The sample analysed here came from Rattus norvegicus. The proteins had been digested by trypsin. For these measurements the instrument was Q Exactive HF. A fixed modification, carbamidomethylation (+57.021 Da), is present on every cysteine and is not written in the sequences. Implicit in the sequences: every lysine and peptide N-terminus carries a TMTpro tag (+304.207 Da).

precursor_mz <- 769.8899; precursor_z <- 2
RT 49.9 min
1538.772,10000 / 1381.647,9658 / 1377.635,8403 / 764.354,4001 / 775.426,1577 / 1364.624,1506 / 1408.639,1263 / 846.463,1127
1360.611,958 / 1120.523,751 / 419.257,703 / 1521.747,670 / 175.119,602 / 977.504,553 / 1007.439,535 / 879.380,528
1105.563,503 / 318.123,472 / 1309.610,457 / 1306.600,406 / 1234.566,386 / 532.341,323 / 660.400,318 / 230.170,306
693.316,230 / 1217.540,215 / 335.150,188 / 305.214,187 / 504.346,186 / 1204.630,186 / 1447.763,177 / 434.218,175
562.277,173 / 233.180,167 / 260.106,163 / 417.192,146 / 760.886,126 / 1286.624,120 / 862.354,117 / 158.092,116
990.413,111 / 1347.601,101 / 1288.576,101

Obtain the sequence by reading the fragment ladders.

The 2+ precursor at m/z 769.8899 corresponds to a neutral mass of 1537.765 Da.

With water plus a proton (19.018) as the starting point, the y ladder from the C-terminus reads:
y1 175.119: +156.101 = R
y2 335.150: +160.031 = C(+57.02)
y3 434.218: +99.068 = V
y4 562.277: +128.059 = Q
y5 693.316: +131.039 = M
y6 764.354: +71.038 = A
y7 879.380: +115.026 = D
y8 1007.439: +128.059 = Q
y9 1120.523: +113.084 = L/I
The gap from the last y ion to the whole peptide (MH+) is 418.25, which corresponds to N with the terminal +304.21

b ions, from the N-terminus, starting at a proton (1.007):
b1 419.257: +418.250 = N with the terminal +304.21
b2 532.341: +113.084 = L/I
b3 660.400: +128.059 = Q
b4 775.426: +115.026 = D
b5 846.463: +71.037 = A
b6 977.504: +131.041 = M
b7 1105.563: +128.059 = Q
b8 1204.630: +99.067 = V
How far from the last b ion to MH+ minus water? 316.13 = maybe C(+57.02) + R; order not shown

The peptide in the match is NLQDAMQVCR, at 1537.767 Da by calculation. The masses do not tell L from I, so that choice is not read from the ladders.

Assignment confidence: almost certain
Peaks accounted for:
ion	m/z
precursor+	1538.77
y6+	764.35
b4+	775.43
b5+	846.46
y9+	1120.52
b1+	419.26
y1+	175.12
b6+	977.50
y8+	1007.44
y7+	879.38
b7+	1105.56
y2-NH3+	318.12
b2+	532.34
b3+	660.40
y5+	693.32
y2+	335.15
tag ion	305.21
a2+	504.35
b8+	1204.63
y3+	434.22
y4+	562.28
y3-NH3+	417.19
precursor-H2O++	760.89
y7-NH3+	862.35
y1-NH3+	158.09
y8-NH3+	990.41